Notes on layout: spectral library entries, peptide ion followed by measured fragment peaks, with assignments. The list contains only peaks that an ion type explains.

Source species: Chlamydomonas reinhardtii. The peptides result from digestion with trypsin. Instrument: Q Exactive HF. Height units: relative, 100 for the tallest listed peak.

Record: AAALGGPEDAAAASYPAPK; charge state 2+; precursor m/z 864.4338
214.118	20 (b3)
244.164	14 (y2)
412.255	30 (y4)
575.318	17 (y5)
733.381	41 (y7)
804.424	23 (y8)
875.470	29 (y9)
1061.521	60 (y11)
1287.638	67 (y13)
1401.649	100 (y15)
Confidence: 0.99